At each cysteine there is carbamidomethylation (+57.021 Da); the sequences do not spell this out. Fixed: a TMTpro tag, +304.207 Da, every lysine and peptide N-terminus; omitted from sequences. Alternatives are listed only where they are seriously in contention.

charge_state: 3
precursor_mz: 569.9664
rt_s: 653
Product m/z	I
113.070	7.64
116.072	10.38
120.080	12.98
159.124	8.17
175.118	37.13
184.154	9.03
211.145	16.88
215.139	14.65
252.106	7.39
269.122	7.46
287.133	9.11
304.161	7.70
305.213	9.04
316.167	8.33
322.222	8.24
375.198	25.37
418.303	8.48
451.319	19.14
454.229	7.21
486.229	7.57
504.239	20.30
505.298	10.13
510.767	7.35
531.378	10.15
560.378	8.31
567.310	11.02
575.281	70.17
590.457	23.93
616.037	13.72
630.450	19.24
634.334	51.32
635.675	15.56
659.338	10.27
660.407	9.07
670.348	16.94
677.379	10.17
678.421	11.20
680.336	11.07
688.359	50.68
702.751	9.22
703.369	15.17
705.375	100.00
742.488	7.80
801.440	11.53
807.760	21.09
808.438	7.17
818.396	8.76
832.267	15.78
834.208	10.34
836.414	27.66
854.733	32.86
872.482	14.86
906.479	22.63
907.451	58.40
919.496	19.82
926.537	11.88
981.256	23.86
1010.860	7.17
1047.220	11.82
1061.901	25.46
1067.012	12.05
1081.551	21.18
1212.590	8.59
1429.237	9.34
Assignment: EAEAMALLAEAER
Confidence: 0.99
Elemental formula: C66[13C]7H123N17[15N]2O25S | Calculated mass: 1706.8834 Da | Explained intensity: 49% | Cleavages seen: 11 of 12 | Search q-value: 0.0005 | Neutral mass: 1706.877 Da | Residues the ladder does not order: E1-A2
Peaks accounted for:
y1: 175.118
y2-NH3: 287.133
y2: 304.161
intact tag: 305.213
int(MAL): 316.167
y3: 375.198
y4-H2O: 486.229
y4: 504.239
b2: 505.298
y5: 575.281
b3: 634.334
y6-H2O: 670.348
a4: 677.379
y6: 688.359
b4: 705.375
y7: 801.440
b5-H2O: 818.396
b5: 836.414
y8: 872.482
b6: 907.451

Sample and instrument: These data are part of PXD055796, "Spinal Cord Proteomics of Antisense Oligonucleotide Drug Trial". The sample is from Homo sapiens. Recorded for this sample: run type: fraction series; material: spinal cord tissue; extract: high-pH reversed-phase peptide fraction; fraction: 49. The peptides come from proteins digested with trypsin. Instrument: Orbitrap Astral, HCD.